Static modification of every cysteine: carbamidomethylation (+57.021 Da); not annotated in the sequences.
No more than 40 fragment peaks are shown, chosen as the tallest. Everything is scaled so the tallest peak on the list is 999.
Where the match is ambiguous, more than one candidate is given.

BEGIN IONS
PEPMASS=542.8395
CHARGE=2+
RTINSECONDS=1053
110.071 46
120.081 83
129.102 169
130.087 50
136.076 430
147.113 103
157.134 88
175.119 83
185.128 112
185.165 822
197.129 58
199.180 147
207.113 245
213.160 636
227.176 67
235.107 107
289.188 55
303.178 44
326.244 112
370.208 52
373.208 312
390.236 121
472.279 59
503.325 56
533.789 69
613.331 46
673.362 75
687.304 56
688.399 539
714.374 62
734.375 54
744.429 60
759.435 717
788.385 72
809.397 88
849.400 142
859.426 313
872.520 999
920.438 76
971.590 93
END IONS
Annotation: {"y1 +K": 147.11, "y3 +AA": 289.19, "y4 +T": 390.24, "y7 +GQI": 688.40, "y8 +A": 759.44, "y9 +I": 872.52, "y10 +V": 971.59, "b2 +IV": 213.16, "b3 +I": 326.24, "y1-H2O": 129.10, "y1-NH3": 130.09, "y4-NH3": 373.21, "a2": 185.17, "int(IA-CO)": 157.13, "int(IA)": 185.13, "int(IAGQ)": 370.21}
Possible peptides:
- IVIAGQITAAK	99%
PTMs: none | Formula: C49H89N13O14 | Mass error: -0.7 ppm | Matched intensity: 66% | Bond coverage: 7 of 10 | Protein: N-acetylglucosamine repressor (VC_0993, Q9KTB0) | Species: Vibrio cholerae | Observed mass: 1083.664 Da
Apparently also in the isolation window: YADFDVPEK, 2+, precursor 542.25. Ions: b2 235.11, y4 472.28, y6 734.38, y7 849.40, y8 920.44

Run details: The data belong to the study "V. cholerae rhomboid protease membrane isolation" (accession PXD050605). Sample source (organism): Vibrio cholerae O1 biovar El Tor str. N16961. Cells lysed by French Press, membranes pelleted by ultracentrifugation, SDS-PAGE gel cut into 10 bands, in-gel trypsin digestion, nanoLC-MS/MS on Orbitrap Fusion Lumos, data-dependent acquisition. Experimental condition: strain: N16961; material: membrane fraction; fraction: gel band 10. Proteins were proteolysed with trypsin. Instrument used: Orbitrap Fusion Lumos.